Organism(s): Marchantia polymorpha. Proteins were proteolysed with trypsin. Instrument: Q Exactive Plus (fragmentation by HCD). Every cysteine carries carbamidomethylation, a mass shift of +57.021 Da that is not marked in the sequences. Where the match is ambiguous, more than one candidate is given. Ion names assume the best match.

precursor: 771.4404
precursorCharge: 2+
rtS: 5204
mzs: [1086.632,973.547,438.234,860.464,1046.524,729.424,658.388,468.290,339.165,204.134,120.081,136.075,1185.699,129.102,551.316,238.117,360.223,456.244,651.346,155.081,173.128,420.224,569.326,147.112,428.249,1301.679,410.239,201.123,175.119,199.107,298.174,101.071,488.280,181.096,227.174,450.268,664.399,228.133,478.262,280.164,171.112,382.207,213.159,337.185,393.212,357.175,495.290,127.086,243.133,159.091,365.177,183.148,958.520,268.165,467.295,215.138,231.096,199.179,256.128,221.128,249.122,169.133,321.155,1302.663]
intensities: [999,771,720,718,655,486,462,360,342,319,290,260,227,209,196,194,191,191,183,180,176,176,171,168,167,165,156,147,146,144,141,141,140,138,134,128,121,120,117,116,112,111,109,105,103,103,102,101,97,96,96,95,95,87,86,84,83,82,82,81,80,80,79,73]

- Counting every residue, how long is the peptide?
  Number of residues: 16.

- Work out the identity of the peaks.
  101.071 [Imm-Q], 127.086 [internal GP-CO], 129.102 [y1-H2O], 147.112 [y1], 155.081 [internal GP], 171.112 [internal GL], 173.128 [internal TV-CO], 181.096 [internal PT-H2O], 199.107 [internal PT], 199.179 [internal IL-CO], 201.123 [internal TV], 204.134 [y2], 213.159 [internal VI], 227.174 [internal IL], 228.133 [a3], 238.117 [b3-H2O], 256.128 [b3], 280.164 [internal PTV-H2O], 298.174 [internal PTV], 339.165 [b4-H2O], 357.175 [b4], 360.223 [y4], 428.249 [a5], 438.234 [b5-H2O], 456.244 [b5], 488.280 [y5], 551.316 [b6-H2O], 569.326 [b6], 658.388 [y7], 664.399 [b7-H2O], 729.424 [y8], 860.464 [y9], 973.547 [y10], 1086.632 [y11], 1185.699 [y12]

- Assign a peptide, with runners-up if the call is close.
  * TGPTVILMAGLQGVGK | 98%